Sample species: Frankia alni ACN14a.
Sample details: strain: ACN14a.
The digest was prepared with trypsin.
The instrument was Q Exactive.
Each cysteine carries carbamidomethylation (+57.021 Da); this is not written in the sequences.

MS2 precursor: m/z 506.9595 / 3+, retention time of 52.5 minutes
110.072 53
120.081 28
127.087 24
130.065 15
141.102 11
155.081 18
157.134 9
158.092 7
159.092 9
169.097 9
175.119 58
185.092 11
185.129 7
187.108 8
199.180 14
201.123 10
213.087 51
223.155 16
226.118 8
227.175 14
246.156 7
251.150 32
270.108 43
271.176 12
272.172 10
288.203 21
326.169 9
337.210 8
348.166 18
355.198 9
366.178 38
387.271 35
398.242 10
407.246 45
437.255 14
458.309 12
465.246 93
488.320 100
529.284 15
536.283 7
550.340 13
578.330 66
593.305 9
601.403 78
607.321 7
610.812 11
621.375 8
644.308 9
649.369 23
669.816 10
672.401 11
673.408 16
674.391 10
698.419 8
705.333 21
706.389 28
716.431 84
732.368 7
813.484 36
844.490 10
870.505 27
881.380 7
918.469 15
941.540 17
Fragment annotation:
175.119: y1 +R
288.203: y2 +L
387.271: y3 +V
488.320: y4 +T
601.403: y5 +L
716.431: y6 +D
813.484: y7 +P
407.246: y7++
870.505: y8 +G
941.540: y9 +A
251.150: b2 +HL
366.178: b3 +D
465.246: b4 +V
578.330: b5 +L
649.369: b6 +A
706.389: b7 +G
918.469: b9 +PD
158.092: y1-NH3
271.176: y2-NH3
698.419: y6-H2O
398.242: y7-H2O++
348.166: b3-H2O
223.155: a2
621.375: a6
127.087: GP-CO internal
155.081: GP internal
157.134: LA-CO internal
185.092: PD-CO internal
185.129: LA internal
201.123: TV internal
213.087: PD internal
226.118: AGP internal
270.108: GPD internal
326.169: PDL internal
110.072: immonium H
Rank 1: HLDVLAGPDLTVLR
ID confidence: secure
PTMs: none
Error: +0.1 ppm
Share of listed intensity explained: 77%
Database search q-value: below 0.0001
From protein: Methyltransferase (FRAAL3697, Q0RJH2)
Residues: 86-99
Observed mass: 1517.857 Da